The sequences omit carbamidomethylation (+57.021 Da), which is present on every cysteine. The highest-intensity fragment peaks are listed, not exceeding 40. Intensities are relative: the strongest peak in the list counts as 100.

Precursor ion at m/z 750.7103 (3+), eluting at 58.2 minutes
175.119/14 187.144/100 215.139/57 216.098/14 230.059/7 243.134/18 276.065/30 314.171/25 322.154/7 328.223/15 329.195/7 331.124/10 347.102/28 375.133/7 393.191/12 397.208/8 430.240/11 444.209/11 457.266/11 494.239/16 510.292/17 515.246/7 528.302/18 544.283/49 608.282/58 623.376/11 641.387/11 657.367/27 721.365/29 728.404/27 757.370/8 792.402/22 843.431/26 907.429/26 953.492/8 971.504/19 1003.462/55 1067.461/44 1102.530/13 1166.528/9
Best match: TILEALNTDLVCDAINTAM[+15.9949]R (0.99)
Formula: C93H160N26O34S2; Theoretical neutral mass: 2249.1032 Da; Mass error: +2.6 ppm; Matched intensity: 97%; Bonds covered: 16 of 19; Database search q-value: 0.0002; Residues whose order the peaks leave open: T1-I2, N7-D9
Fragment assignments:
| m/z | ion |
|---|---|
| 175.119 | y1 |
| 187.144 | a2 |
| 215.139 | b2 |
| 216.098 | int(NT) |
| 243.134 | int(LE) |
| 276.065 | int(CD) |
| 314.171 | int(LEA) |
| 322.154 | y2 |
| 328.223 | b3 |
| 329.195 | y3-CH4SO |
| 331.124 | int(NTD) |
| 347.102 | int(CDA) |
| 375.133 | int(VCD) |
| 393.191 | y3 |
| 430.240 | y4-CH4SO |
| 444.209 | int(LNTD) |
| 457.266 | b4 |
| 494.239 | y4 |
| 510.292 | b5-H2O |
| 528.302 | b5 |
| 544.283 | y5-CH4SO |
| 608.282 | y5 |
| 623.376 | b6-H2O |
| 641.387 | b6 |
| 657.367 | y6-CH4SO |
| 721.365 | y6 |
| 728.404 | y7-CH4SO |
| 792.402 | y7 |
| 843.431 | y8-CH4SO |
| 907.429 | y8 |
| 953.492 | b9-H2O |
| 971.504 | b9 |
| 1003.462 | y9-CH4SO |
| 1067.461 | y9 |
| 1102.530 | y10-CH4SO |
| 1166.528 | y10 |

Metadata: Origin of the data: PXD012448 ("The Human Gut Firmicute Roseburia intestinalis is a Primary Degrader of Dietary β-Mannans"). The biological source of the sample is Roseburia intestinalis L1-82. The study asks how the gut Firmicute Roseburia intestinalis degrades dietary β-mannans. Cultures grown on YCFA with glucose or acetylated galactoglucomannan (AcGGM) as sole carbon source were compared by label-free proteomics of gel-fractionated proteins. Experimental condition: strain: L1-82; genome: PRJNA30005; medium: YCFA with 0.5% acetylated galactoglucomannan; time: mid-exponential phase. The proteins underwent trypsin digestion. Instrument used: Q Exactive. Fragmentation used: HCD.